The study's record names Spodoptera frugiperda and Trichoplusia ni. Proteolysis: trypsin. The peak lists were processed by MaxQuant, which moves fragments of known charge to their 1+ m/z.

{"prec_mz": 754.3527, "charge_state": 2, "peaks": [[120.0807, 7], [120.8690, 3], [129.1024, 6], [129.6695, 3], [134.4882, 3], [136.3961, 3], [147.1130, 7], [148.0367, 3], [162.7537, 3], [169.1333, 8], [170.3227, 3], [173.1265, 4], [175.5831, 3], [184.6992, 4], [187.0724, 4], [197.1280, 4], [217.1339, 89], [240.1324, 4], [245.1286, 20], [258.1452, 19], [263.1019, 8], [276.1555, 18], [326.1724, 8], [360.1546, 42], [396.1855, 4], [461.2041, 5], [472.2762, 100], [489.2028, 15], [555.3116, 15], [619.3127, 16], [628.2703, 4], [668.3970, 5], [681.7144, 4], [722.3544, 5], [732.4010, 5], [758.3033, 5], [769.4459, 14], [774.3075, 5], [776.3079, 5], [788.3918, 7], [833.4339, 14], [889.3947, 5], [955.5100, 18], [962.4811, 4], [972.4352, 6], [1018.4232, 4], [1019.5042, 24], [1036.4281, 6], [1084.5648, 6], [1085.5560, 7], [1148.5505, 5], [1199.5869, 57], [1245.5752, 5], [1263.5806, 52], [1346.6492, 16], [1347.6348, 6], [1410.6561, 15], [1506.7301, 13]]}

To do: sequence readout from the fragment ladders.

Precursor at m/z 754.3527 and 2+, hence neutral mass 1506.691 Da.

y fragments, read from the C-terminus, starting with one water and one proton (19.018):
y1 147.1130: +128.0952 = K
y2 276.1555: +129.0425 = E
y4 472.2762: +196.1207 = maybe P + V; order not shown
y5 619.3127: +147.0365 = M(+15.99)
y6 732.4010: +113.0883 = L/I
y7 833.4339: +101.0329 = T
y8 962.4811: +129.0472 = E
y9 1019.5042: +57.0231 = G
y10 1148.5505: +129.0463 = E
y11 1263.5806: +115.0301 = D
y12 1410.6561: +147.0755 = F
Remaining mass between the last y ion and MH+: 97.04 = P

Take a proton (1.007) as the start and read the b series from the N-terminus:
b2 245.1286: +244.1213 = maybe F + P, or L/I + M; order not shown
b3 360.1546: +115.0260 = D
b4 489.2028: +129.0482 = E
b 776.3079: +287.1051 = an unresolved gap
b 889.3947: +113.0868 = L/I
b 1036.4281: +147.0334 = M(+15.99)

Reading, N- to C-terminus: PFDEGETLM[+15.9949]<gap 196.1207>EK (unresolved stretches are given as masses). Any L could be I.

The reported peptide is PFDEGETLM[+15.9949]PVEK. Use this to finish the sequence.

- PV: calculated 196.121, observed 196.1207
Calculated mass 1506.691 Da; observed 1506.691 Da.

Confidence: 99%
Fragment annotation: 472.2762 = y4; 217.1339 = a2; 1199.5869 = y11-CH4SO; 1263.5806 = y11; 360.1546 = b3; 1019.5042 = y9; 245.1286 = b2; 258.1452 = y2-H2O; 955.5100 = y9-CH4SO; 276.1555 = y2; 1346.6492 = y12-CH4SO; 619.3127 = y5; 489.2028 = b4; 1410.6561 = y12; 555.3116 = y5-CH4SO; 833.4339 = y7; 769.4459 = y7-CH4SO; 263.1019 = int FD; 326.1724 = int PVE; 169.1333 = int PV-CO; 120.0807 = imm F; 147.1130 = y1; 129.1024 = y1-H2O; 972.4352 = b9-CH4SO; 1036.4281 = b9; 889.3947 = b8; 758.3033 = b7-H2O; 722.3544 = p-CH4SO 2+; 776.3079 = b7; 1148.5505 = y10; 732.4010 = y6; 1245.5752 = y11-H2O; 668.3970 = y6-CH4SO; 461.2041 = a4; 1018.4232 = b9-H2O; 187.0724 = int EG; 197.1280 = int PV; 962.4811 = y8